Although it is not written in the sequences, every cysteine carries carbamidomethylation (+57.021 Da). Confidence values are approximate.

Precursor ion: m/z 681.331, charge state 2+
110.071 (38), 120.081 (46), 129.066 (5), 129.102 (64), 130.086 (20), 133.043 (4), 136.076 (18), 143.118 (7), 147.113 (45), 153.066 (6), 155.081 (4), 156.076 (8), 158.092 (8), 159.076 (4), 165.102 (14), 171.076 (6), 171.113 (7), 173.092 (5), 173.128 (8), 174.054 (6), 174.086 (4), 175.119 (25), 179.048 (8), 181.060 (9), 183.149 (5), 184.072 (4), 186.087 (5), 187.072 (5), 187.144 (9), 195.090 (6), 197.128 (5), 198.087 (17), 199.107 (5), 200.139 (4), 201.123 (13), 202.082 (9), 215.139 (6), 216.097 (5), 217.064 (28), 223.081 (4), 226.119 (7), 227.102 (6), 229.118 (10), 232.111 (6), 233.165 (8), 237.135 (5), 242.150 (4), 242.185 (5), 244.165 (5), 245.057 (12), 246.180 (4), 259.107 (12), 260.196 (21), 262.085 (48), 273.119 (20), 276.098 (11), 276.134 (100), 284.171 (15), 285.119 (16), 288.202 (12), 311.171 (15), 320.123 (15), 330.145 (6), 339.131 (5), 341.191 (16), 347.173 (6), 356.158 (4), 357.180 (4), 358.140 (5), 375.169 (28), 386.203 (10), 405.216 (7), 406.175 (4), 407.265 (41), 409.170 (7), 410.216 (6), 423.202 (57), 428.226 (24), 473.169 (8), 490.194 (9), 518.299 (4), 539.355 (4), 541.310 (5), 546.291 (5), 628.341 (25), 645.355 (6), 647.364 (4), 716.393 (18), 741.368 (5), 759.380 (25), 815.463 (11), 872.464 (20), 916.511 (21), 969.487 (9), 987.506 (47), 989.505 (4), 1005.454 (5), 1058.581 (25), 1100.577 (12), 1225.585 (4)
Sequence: M[Oxidation]NIDLMSISGHK
Confidence in the match: firm
Modifications: oxidation on M1; Bond coverage: 10 of 11; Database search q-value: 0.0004; Stretches of unproven order: M1-N2
Matched peaks: 147.113 -> y1 | 284.171 -> y2 | 341.191 -> y3 | 428.226 -> y4 | 541.310 -> y5 | 628.341 -> y6 | 759.380 -> y7 | 872.464 -> y8 | 1100.577 -> y10 | 262.085 -> b2 | 375.169 -> b3 | 490.194 -> b4 | 129.102 -> y1-H2O | 130.086 -> y1-NH3 | 410.216 -> y4-H2O | 741.368 -> y7-H2O | 969.487 -> y9-H2O | 198.087 -> b2-CH4SO | 245.057 -> b2-NH3 | 311.171 -> b3-CH4SO | 358.140 -> b3-NH3 | 473.169 -> b4-NH3 | 347.173 -> a3 | 110.071 -> Imm-H

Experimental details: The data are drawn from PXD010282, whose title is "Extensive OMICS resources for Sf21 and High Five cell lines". Species listed for the study: Spodoptera frugiperda and Trichoplusia ni. Sample conditions: strain: Sf21; material: cells; extract: tryptic peptides, high pH reversed-phase prefractionated; method: MaxQuant Andromeda peak list, HCD FTMS. Protein cleavage by trypsin. Multiply charged fragments may be listed at their singly charged m/z, since the data were charge-deconvoluted.